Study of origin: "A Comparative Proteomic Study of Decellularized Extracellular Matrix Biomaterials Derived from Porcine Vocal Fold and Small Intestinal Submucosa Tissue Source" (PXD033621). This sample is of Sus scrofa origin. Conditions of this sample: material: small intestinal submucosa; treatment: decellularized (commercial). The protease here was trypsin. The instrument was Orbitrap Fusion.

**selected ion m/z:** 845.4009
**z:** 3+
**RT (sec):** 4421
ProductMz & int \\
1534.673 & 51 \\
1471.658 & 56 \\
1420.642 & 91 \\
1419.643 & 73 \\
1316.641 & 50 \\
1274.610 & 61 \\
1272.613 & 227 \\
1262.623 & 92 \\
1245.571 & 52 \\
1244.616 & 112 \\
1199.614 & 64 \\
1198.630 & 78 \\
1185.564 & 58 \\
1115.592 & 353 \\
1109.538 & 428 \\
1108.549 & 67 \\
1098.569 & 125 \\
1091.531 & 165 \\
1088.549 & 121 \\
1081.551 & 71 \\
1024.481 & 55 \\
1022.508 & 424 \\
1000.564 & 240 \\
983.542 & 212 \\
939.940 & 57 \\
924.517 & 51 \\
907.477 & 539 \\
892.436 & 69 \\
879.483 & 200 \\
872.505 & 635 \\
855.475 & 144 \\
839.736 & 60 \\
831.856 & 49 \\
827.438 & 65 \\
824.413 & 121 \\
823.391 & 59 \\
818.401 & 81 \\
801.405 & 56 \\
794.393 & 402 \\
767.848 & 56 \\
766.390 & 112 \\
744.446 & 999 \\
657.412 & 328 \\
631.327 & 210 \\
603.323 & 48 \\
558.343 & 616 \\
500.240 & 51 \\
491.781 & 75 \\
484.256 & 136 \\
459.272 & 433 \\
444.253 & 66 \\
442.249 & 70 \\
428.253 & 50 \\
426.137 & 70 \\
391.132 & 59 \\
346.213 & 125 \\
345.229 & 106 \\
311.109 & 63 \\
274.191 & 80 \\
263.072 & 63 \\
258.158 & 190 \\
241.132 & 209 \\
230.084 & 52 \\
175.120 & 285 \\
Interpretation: TRPEFYLN(+0.98)SYM(+15.99)DQQSVVNAVR - almost certain, 99%
Precursor mass error: -3.9 ppm; Share of listed intensity explained: 83%; Backbone bonds with an ion: 18 of 20; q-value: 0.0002; Order not fixed by the main ion series: T1-R2, P3-E4
Peaks accounted for: 175.120 = y1 +R | 274.191 = y2 +V | 345.229 = y3 +A | 459.272 = y4 +N | 558.343 = y5 +V | 657.412 = y6 +V | 744.446 = y7 +S | 872.505 = y8 +Q | 1000.564 = y9 +Q | 1115.592 = y10 +D | 1262.623 = y11 +M(+15.99) | 258.158 = b2 +TR | 484.256 = b4 +PE | 631.327 = b5 +F | 794.393 = b6 +Y | 907.477 = b7 +L | 1022.508 = b8 +N(+0.98) | 1109.538 = b9 +S | 1272.613 = b10 +Y | 1419.643 = b11 +M(+15.99) | 1534.673 = b12 +D | 442.249 = y4-NH3 | 855.475 = y8-NH3 | 983.542 = y9-NH3 | 491.781 = y9-H2O++ | 1098.569 = y10-NH3 | 1198.630 = y11-CH4SO | 1244.616 = y11-H2O | 241.132 = b2-NH3 | 1091.531 = b9-H2O | 879.483 = a7 | 839.736 = parent-NH3+++ | 263.072 = int. M(+15.99)D | 311.109 = int. YM(+15.99) | 391.132 = int. M(+15.99)DQ | 426.137 = int. YM(+15.99)D | 1420.642 = b11 iso1